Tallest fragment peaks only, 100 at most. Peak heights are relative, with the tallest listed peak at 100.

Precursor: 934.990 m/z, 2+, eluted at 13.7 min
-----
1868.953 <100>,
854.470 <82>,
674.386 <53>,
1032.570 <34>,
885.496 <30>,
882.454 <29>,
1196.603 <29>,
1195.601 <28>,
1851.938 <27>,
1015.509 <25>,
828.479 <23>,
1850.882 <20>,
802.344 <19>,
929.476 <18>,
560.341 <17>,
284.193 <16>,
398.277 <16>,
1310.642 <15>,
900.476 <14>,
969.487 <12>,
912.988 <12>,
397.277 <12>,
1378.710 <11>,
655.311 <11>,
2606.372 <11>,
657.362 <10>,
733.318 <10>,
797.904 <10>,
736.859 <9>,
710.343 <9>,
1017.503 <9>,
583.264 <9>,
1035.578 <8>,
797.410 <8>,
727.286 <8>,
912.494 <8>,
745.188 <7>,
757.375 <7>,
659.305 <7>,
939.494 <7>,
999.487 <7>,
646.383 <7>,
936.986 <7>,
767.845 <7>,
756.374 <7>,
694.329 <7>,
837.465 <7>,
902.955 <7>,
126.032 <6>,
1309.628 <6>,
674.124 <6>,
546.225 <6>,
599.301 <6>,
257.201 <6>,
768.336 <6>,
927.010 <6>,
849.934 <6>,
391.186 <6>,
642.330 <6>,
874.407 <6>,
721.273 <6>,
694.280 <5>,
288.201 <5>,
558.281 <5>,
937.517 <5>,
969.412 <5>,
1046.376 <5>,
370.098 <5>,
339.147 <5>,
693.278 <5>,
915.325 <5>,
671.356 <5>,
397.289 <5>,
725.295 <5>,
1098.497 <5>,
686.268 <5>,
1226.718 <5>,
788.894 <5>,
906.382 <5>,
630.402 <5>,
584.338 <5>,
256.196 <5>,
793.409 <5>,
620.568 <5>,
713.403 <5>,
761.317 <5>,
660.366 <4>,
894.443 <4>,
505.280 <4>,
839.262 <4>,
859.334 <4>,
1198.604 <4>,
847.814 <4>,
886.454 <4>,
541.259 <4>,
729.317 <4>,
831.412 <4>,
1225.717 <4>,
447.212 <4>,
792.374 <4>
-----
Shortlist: {"[+57.0215]-LLIYNPEDPPGSEVLR": "85%"}
Calculated monoisotopic mass: 1867.9680 Da
Intensity explained: 34%
Protein match: Serum paraoxonase/lactonase 3 (Pon3, Q62087)
Position in protein: 290-305
Species: Mus musculus
Precursor neutral mass: 1867.965 Da
Stretches of unproven order: P6-E7, G11-V14, L15-R16
Peak assignments: y8 at 854.470, b5 at 674.386, b7-H2O at 882.454, y11 isotope at 1196.603, y11 at 1195.601, b8 at 1015.509, b4 at 560.341, b2 at 284.193, b7 at 900.476, y9 at 969.487, b3 at 397.277, y12²⁺ at 655.311, b5-NH3 at 657.362, y13²⁺ at 736.859, y12 at 1309.628, y15²⁺ at 849.934, y2 at 288.201, y14²⁺ at 793.409, y6 at 660.366, y10-NH3²⁺ at 541.259

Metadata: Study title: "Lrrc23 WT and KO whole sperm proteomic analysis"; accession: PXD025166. In terms of species, the sample is from Mus musculus. The study asks how loss of LRRC23, a protein needed to stabilise the sperm axoneme, changes the sperm proteome. Whole sperm from Lrrc23 wild-type and knockout mice were compared by label-free proteomics, one run per genotype. Recorded for this sample: material: sperm; genotype: wild type; extract: urea lysate, trypsin digest. Enzyme used for proteolysis: trypsin. The data come from timsTOF Pro.